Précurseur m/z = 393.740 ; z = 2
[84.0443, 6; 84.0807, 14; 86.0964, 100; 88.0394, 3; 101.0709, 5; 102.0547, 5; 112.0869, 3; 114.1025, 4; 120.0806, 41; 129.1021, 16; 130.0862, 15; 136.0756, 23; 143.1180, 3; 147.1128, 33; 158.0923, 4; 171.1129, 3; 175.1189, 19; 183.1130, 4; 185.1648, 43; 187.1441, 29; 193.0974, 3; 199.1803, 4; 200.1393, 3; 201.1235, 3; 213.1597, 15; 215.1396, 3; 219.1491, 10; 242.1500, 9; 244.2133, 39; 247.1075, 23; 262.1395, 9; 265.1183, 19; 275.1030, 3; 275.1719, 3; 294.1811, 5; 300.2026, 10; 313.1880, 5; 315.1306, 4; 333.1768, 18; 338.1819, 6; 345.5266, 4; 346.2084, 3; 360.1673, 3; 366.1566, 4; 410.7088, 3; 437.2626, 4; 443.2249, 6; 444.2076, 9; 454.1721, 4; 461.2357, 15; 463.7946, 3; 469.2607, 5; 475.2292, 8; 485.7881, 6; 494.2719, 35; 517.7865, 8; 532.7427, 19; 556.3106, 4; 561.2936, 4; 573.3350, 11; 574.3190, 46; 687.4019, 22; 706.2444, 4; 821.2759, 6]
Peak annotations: y1+ = 147.1128, y2+ = 262.1395, y3+ = 333.1768, y4+ = 461.2357, y5+ = 574.3190, y6+ = 687.4019, b2+ = 213.1597, y1-H2O+ = 129.1021, y1-NH3+ = 130.0862, y4-H2O+ = 443.2249, y4-NH3+ = 444.2076, y5-H2O+ = 556.3106, a2+ = 185.1648, internal IQ = 242.1500, internal IQA = 313.1880, internal QAD = 315.1306, imm. Q-NH3 = 84.0443, imm. K-NH3 = 84.0807, imm. L/I = 86.0964, imm. D = 88.0394, imm. Q = 101.0709
Candidates, best first:
1. VLIQADK (secure)
PTMs: none | Formula: C35H63N9O11 | Bond coverage: 6 of 6 | Organism: Entamoeba histolytica | Observed mass: 785.465 Da | Order taken from the database: none

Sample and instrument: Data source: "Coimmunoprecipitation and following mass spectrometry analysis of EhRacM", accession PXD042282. The biological source of the sample is Entamoeba histolytica HM-1:IMSS. The study asks which proteins bind the Rho small GTPase EhRacM, a negative regulator of macropinocytosis in Entamoeba histolytica. HA-tagged EhRacM and an empty HA vector (mock) were expressed in trophozoites, crosslinked, and immunoprecipitated with anti-HA. Three independent co-IP pairs were analysed by shotgun proteomics. Digestion: trypsin. Instrument used: Orbitrap Fusion Lumos.